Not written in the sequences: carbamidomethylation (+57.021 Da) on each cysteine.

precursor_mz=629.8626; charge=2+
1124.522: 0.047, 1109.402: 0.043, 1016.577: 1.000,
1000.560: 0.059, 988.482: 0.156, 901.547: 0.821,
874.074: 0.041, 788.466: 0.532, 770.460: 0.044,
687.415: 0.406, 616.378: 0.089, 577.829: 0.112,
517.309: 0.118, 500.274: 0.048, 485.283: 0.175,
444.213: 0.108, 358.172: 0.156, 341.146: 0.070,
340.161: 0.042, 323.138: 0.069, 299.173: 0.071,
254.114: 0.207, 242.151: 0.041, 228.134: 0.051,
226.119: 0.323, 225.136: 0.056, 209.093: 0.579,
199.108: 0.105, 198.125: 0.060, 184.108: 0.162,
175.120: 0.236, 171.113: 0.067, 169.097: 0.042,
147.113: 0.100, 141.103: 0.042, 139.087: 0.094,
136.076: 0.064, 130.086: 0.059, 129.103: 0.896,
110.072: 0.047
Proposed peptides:
1) NKDLTAVQITR (confident)
Mods: none | Molecular formula: C53H95N17O18 | Calculated mass: 1257.7041 Da | Cleavages seen: 7 of 10 | Measured neutral mass: 1257.711 Da
Fragment annotation: internal AV 171.11, y1 175.12, b2-18 225.14, b2-17 226.12, internal VQ 228.13, internal QI 242.15, internal AVQ 299.17, b3-18 340.16, b3-17 341.15, b3 358.17, y4 517.31, y5 616.38, y6 687.42, y7 788.47, y8 901.55, y9 1016.58

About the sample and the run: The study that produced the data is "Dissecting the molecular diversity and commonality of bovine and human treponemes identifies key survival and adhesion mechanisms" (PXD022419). The proteins were cleaved with trypsin. Instrument = Q Exactive.